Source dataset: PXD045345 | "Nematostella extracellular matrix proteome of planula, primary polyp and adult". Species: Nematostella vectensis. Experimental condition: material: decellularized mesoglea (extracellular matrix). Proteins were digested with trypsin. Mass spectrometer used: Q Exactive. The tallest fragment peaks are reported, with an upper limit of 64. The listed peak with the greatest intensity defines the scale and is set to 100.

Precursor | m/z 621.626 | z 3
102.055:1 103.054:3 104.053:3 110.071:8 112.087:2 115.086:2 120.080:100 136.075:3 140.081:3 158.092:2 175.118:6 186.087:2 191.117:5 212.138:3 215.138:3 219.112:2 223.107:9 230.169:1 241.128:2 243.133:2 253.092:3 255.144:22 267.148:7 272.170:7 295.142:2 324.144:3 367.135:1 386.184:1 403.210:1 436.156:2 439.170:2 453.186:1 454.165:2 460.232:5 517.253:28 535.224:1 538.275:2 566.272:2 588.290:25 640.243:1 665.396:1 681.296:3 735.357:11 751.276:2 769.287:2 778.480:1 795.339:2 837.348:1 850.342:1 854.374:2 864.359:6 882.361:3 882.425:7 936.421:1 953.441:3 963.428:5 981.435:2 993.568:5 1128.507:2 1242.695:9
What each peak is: 175.12 y1 +R, 272.17 y2 +P, 403.21 y3 +M, 460.23 y4 +G, 517.25 y5 +G, 588.29 y6 +A, 735.36 y7 +F, 882.43 y8 +F, 243.13 b2 +IE, 566.27 b4 +WH, 681.30 b5 +D, 795.34 b6 +N, 981.44 b8 +SV, 1128.51 b9 +F, 158.09 y1-NH3, 255.14 y2-NH3, 386.18 y3-NH3, 864.36 b7-H2O, 963.43 b8-H2O, 215.14 a2, 538.28 a4, 953.44 a8, 186.09 internal-AGG, 191.12 internal-FA-CO, 219.11 internal-FA, 253.09 internal-HD, 267.15 internal-FF-CO, 295.14 internal-FF, 324.14 internal-WH, 367.14 internal-HDN, 439.17 internal-WHD, 453.19 internal-EWH, 454.17 internal-HDNS, 102.06 imm E, 104.05 imm M, 110.07 imm H, 112.09 imm R-NH3, 120.08 imm F
First choice: IEWHDNSVFFAGGMPR
Match probability: 99%
Modifications: none | Formula: C85H119N23O23S | Calculated mass: 1861.8570 Da | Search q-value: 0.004 | Protein match: Lethal giant larvae homologue 2 domain-containing protein (NEMVEDRAFT_v1g85009, A7RKR7) | Location: 284-299 | Taxon: Nematostella vectensis | Precursor neutral mass: 1861.856 Da